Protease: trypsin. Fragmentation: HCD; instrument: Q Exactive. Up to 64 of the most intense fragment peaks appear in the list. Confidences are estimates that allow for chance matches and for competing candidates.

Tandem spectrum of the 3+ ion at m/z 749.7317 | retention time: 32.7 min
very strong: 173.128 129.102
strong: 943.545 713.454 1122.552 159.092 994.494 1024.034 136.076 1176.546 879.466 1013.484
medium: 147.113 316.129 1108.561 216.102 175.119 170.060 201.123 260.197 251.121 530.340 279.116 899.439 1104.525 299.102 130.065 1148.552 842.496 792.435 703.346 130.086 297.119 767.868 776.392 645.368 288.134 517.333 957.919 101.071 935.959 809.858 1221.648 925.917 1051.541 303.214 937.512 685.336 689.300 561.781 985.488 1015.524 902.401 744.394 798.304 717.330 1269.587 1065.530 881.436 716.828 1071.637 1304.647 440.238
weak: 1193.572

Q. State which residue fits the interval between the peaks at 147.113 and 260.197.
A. The separation is 113.084, consistent with leucine or isoleucine (L/I) at residue mass 113.084.

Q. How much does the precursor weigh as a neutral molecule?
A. Taking the proton mass 1.00728 off the m/z and then multiplying by 3 gives 2246.173 Da.

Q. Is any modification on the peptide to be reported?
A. Yes, carbamidomethylation on C4.

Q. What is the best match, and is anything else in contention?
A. SLGC(+57.02)DRPINYKTEPVGTVLK (prob. 0.99)

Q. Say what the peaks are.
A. 129.102 (y1-H2O); 130.086 (y1-NH3); 136.076 (imm(Y)); 147.113 (y1); 173.128 (a2); 201.123 (b2); 260.197 (y2); 517.333 (y5); 689.300 (b6); 703.346 (b12++); 713.454 (y7); 767.868 (b13++); 842.496 (y8); 881.436 (b8-H2O); 899.439 (b8); 935.959 (b17-H2O++); 943.545 (y9); 985.488 (b18-H2O++); 994.494 (b18++); 1013.484 (b9); 1015.524 (y18-NH3++); 1024.034 (y18++); 1071.637 (y10); 1148.552 (a10); 1176.546 (b10); 1304.647 (b11)